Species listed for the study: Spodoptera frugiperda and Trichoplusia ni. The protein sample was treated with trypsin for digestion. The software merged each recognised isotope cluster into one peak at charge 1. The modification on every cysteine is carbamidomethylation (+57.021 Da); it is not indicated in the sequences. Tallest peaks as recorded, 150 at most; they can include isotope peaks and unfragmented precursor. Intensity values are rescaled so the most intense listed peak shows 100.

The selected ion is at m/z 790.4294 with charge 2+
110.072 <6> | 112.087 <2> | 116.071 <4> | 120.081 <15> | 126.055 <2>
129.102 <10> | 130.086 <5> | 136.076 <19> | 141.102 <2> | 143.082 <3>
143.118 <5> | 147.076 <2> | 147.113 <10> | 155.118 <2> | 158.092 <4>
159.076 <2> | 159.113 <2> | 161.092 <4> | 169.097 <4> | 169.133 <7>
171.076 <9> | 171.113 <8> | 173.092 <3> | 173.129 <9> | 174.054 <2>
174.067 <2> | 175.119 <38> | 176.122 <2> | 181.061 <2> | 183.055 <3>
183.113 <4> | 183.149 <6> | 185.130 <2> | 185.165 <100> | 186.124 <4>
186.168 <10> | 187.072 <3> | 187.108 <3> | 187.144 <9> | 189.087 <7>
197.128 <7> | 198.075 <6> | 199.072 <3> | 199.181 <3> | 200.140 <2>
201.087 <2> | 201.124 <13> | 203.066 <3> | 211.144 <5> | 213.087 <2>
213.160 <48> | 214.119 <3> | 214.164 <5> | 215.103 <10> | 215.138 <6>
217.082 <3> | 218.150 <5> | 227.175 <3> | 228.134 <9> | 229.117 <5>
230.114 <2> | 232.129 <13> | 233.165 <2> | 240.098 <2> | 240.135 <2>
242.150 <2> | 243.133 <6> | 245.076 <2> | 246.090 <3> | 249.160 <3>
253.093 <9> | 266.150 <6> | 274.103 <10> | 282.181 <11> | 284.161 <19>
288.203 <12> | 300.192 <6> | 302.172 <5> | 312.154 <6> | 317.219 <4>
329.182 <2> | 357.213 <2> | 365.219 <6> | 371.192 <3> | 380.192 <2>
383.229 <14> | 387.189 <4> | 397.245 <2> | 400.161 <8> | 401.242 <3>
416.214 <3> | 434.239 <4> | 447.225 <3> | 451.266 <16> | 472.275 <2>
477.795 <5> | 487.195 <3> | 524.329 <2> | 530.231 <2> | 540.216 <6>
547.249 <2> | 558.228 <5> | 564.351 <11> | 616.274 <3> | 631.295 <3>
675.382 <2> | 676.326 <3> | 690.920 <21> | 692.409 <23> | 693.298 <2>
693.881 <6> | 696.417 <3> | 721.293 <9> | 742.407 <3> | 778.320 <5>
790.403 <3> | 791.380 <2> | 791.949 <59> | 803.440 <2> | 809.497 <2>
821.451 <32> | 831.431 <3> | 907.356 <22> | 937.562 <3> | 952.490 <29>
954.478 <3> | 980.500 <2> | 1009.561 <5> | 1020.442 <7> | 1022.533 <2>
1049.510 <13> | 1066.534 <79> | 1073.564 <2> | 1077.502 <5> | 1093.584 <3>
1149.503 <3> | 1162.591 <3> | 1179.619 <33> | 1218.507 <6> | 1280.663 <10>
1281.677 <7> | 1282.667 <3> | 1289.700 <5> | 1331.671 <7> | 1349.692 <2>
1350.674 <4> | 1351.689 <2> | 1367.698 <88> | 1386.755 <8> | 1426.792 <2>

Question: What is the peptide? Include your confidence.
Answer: VISTLNMEQLYLR
Chance of being right: 99%

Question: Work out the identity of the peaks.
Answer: 112.087 imm. R-NH3 | 136.076 imm. Y | 158.092 y1-NH3 | 161.092 int. ST-CO | 171.076 int. ST-H2O | 173.129 int. IS-CO | 175.119 y1 | 176.122 y1 isotope | 183.113 int. IS-H2O | 185.165 a2 | 186.168 a2 isotope | 187.144 int. TL-CO | 189.087 int. ST | 197.128 int. TL-H2O | 200.140 int. LN-CO | 201.124 int. IS | 213.160 b2 | 214.164 b2 isotope | 215.138 int. TL | 228.134 int. LN | 242.150 int. QL | 246.090 int. NM | 282.181 b3-H2O | 284.161 int. IST-H2O | 288.203 y2 | 300.192 b3 | 302.172 int. IST | 329.182 int. TLN | 371.192 int. EQL | 383.229 b4-H2O | 401.242 b4 | 416.214 int. STLN | 434.239 y3-NH3 | 451.266 y3 | 564.351 y4 | 675.382 y5-NH3 | 692.409 y5 | 803.440 y6-H2O | 821.451 y6 | 952.490 y7 | 1049.510 y8-NH3 | 1066.534 y8 | 1162.591 y9-NH3 | 1179.619 y9 | 1280.663 y10 | 1281.677 y10 isotope | 1349.692 y11-H2O | 1350.674 y11-NH3 | 1367.698 y11

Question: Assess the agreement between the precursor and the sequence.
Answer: Theory gives m/z 790.4293; the error is then +0.2 ppm.

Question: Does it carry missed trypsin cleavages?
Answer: Missed cleavages: none.